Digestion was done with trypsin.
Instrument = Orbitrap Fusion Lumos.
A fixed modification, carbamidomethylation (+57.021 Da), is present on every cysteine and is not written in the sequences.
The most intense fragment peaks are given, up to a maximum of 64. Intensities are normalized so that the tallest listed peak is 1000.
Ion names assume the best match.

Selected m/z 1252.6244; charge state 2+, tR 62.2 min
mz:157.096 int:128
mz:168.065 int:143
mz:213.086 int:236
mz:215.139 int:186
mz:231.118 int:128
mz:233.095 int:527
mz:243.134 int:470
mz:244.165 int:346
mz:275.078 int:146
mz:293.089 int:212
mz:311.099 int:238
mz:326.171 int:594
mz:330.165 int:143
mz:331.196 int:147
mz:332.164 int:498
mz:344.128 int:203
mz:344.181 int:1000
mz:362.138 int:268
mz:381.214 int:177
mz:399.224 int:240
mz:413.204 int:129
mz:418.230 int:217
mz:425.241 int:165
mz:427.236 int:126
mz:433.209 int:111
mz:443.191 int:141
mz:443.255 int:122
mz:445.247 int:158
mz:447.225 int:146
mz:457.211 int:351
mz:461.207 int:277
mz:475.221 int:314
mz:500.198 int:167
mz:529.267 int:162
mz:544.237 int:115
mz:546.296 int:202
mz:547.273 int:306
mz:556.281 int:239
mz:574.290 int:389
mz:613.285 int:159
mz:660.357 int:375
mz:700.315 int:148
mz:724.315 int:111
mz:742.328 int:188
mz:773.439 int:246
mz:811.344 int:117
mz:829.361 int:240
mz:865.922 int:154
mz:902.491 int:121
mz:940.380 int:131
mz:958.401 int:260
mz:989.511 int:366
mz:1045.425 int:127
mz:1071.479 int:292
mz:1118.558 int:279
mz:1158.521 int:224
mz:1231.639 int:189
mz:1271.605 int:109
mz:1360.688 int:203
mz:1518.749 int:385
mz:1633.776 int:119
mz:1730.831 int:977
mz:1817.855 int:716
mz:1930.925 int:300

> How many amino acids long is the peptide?
Number of residues: 23.

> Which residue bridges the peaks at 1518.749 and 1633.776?
The peaks are 115.027 apart, matching aspartate (D) with residue mass 115.027.

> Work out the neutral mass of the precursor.
2503.234 Da. Working: subtract the proton mass 1.00728 from the m/z, then multiply by 2.

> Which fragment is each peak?
344.181 = b3+, 1730.831 = y16+, 1817.855 = y17+, 326.171 = b3-H2O+, 233.095 = internal-TM, 332.164 = internal-TMV, 243.134 = b2+, 574.290 = b5+, 1518.749 = y14+, 457.211 = b4-H2O+, 244.165 = y2+, 475.221 = b4+, 1118.558 = y10+, 461.207 = internal-ETMV, 362.138 = internal-ETM, 556.281 = b5-H2O+, 213.086 = internal-PD, 1360.688 = y12+, 344.128 = internal-ETM-H2O, 546.296 = a5+, 1231.639 = y11+, 215.139 = a2+, 500.198 = internal-PDGTE, 613.285 = internal-PDGTEL, 445.247 = internal-TMVI, 865.922 = y16++, 331.196 = y3+, 447.225 = a4+, 330.165 = internal-SEI, 413.204 = internal-ISPD, 231.118 = internal-MV, 1633.776 = y15+

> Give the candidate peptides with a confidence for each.
LETMVISPDGTELDSEIIETSPK - confident, 99%

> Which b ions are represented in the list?
b2, b3, b4 and b5.

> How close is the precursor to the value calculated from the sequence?
Theory gives m/z 1252.6198; the error is then +3.6 ppm.

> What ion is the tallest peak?
m/z 344.181 is assigned as b3+, that is, the first 3 residues (LET), charge 1+.

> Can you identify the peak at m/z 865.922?
m/z 865.922 is labelled y16++, which refers to the last 16 residues (PDGTELDSEIIETSPK), charge 2+.